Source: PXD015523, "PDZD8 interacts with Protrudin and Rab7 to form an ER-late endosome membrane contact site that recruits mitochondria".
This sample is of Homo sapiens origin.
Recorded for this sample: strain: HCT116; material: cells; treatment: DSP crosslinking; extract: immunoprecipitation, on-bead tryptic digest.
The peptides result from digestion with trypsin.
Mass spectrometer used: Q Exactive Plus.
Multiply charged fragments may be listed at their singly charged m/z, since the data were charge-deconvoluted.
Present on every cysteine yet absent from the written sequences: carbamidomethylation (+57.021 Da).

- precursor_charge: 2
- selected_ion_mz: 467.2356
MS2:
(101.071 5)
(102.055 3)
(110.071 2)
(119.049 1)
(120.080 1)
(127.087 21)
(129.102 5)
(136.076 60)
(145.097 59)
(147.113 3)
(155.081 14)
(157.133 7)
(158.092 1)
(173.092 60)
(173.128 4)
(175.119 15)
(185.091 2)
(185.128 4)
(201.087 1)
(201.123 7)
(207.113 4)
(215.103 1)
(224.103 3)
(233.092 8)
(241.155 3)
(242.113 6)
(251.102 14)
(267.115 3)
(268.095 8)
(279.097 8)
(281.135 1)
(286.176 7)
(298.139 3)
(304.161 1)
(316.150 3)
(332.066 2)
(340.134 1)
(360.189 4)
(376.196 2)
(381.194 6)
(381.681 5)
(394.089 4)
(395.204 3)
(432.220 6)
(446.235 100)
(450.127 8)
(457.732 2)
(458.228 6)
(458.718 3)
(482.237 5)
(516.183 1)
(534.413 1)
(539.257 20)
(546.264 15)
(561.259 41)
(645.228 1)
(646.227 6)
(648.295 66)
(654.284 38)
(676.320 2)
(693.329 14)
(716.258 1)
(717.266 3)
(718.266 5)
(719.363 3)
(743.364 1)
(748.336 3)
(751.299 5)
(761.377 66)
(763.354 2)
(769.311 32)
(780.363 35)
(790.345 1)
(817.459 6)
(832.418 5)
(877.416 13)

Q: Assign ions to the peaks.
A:
175.119	y1
446.235	y4
561.259	y5
281.135	y5++
648.295	y6
761.377	y7
381.194	y7++
832.418	y8
173.092	b2
286.176	b3
158.092	y1-NH3
743.364	y7-H2O
155.081	b2-H2O
145.097	a2
458.228	precursor-H2O++
458.718	precursor-NH3++
157.133	internal AL-CO
173.128	internal LS-CO
185.091	internal PS
185.128	internal AL
201.123	internal LS
298.139	internal LSD-H2O
316.150	internal LSD

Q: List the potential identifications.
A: TALSDPSSR (confidence 99%)

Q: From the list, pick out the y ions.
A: y1, y4, y5, y6, y7 and y8.

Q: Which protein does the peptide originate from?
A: Probable E3 ubiquitin-protein ligase HERC1 (HERC1, Q15751), residues 2735 to 2743.